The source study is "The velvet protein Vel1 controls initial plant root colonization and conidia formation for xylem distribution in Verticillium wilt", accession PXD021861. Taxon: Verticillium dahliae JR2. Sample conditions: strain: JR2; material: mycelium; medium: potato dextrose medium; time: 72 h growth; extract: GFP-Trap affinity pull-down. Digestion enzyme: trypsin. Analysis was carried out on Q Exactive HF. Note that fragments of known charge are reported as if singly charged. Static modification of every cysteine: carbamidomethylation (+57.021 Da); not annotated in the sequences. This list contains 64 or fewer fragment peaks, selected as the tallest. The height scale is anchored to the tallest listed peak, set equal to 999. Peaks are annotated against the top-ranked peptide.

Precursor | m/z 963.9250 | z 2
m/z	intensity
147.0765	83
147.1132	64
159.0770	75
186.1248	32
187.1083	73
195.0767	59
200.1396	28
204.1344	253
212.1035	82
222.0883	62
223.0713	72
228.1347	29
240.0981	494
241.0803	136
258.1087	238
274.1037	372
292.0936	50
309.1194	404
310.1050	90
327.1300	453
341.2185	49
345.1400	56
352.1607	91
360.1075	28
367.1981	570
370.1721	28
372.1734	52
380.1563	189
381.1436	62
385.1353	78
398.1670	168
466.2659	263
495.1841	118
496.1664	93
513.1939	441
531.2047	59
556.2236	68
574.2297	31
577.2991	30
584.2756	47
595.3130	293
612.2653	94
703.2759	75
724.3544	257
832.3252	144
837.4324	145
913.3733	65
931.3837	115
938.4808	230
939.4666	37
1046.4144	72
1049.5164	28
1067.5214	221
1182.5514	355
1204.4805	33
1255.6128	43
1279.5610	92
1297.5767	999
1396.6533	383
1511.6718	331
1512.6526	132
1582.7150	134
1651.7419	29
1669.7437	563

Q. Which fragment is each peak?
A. [(147.1132, "y1"), (159.0770, "int. SA"), (186.1248, "y2-18"), (187.1083, "y2-17"), (204.1344, "y2"), (240.0981, "b2-18"), (241.0803, "b2-17"), (258.1087, "b2"), (274.1037, "int. SAD"), (327.1300, "b3-18"), (345.1400, "b3"), (367.1981, "y3"), (372.1734, "int. LEE"), (398.1670, "b4-18"), (466.2659, "y4"), (513.1939, "b5-18"), (531.2047, "b5"), (577.2991, "y5-18"), (595.3130, "y5"), (612.2653, "b6-18"), (724.3544, "y6"), (837.4324, "y7"), (938.4808, "y8"), (1049.5164, "y9-18"), (1067.5214, "y9"), (1182.5514, "y10"), (1279.5610, "y11-18"), (1297.5767, "y11"), (1396.6533, "y12"), (1511.6718, "y13"), (1582.7150, "y14"), (1651.7419, "y15-18"), (1669.7437, "y15")]

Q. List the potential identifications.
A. EQSADVDDETLEEVYGK
Chance of being right: 0.99

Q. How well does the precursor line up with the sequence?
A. A theoretical m/z of 963.9262 puts the error at -1.2 ppm.